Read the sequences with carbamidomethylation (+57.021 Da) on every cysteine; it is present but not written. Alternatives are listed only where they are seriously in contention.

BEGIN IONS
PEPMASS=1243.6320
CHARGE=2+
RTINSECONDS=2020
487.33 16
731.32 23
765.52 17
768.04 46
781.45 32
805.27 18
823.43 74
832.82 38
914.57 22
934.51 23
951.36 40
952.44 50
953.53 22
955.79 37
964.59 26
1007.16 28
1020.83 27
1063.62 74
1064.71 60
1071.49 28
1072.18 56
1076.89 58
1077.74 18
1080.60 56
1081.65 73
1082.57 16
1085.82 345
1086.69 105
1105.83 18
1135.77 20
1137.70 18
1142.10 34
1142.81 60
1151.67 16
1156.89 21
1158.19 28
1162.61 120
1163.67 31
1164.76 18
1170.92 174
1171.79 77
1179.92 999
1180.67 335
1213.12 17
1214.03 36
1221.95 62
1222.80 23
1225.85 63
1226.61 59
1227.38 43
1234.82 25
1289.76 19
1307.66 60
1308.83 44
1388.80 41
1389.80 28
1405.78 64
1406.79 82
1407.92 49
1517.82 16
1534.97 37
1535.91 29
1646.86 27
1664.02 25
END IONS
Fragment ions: {"y_8+": 952.44, "y_9+ +E": 1081.65, "y_11+ +PE": 1307.66, "y_12+ +V": 1406.79, "b_7+": 951.36, "b_8+ +E": 1080.60, "b_9+ +V": 1179.92, "b_11+ +PE": 1405.78, "b_12+ +E": 1534.97, "b_17++": 1085.82, "b_19++ +LG": 1170.92, "b_9-NH3+": 1162.61, "precursor-H2O++": 1234.82, "y_8+ isotope": 953.53, "y_9+ isotope": 1082.57, "b_9-NH3+ isotope": 1163.67, "y_11+ isotope": 1308.83, "y_12+ isotope": 1407.92}
What it could be:
  LYRSFRQEVPEEEYTIELGK, probability 0.99
PTMs: none
Formula: C112H172N28O36
Precursor error: +0.2 ppm
Matched intensity: 54%
Bond coverage: 7 of 19
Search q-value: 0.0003
Source protein: Pyruvate dehydrogenase E1 component subunit beta (pdhB, P21882)

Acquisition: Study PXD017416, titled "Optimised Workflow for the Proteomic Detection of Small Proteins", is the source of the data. This sample is of Bacillus subtilis subsp. subtilis str. 168 origin. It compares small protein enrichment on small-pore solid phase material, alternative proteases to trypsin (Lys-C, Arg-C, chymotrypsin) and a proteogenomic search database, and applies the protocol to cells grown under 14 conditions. Sample details: strain: 168 trp+; material: cells (intracellular proteins); extract: Lys-C digest; method: LTQ Orbitrap Elite, CID. Enzymatic digestion was performed using trypsin. Precursors were fragmented using CID. Expect fragment mass errors of up to 0.5 m/z.